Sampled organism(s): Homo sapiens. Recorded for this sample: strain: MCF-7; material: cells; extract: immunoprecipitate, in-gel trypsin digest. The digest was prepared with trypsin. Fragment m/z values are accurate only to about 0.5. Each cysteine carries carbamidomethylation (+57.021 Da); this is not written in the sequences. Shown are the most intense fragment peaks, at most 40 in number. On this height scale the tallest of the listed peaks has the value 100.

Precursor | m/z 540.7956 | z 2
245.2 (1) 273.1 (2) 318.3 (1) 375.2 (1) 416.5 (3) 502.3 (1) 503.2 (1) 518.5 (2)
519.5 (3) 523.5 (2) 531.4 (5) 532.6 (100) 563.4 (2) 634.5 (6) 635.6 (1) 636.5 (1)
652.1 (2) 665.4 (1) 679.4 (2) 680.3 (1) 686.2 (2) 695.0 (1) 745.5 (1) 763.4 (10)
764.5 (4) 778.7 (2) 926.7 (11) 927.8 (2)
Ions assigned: 416.5 y3 +LQR; 634.5 y5 +AF; 763.4 y6 +E; 926.7 y7 +Y; 518.5 b4; 778.7 b6 +FL; 635.6 y5 13C; 764.5 y6 13C; 927.8 y7 13C
Peptide candidates: {"(+26.02)-KYEAFLQR": "75%"}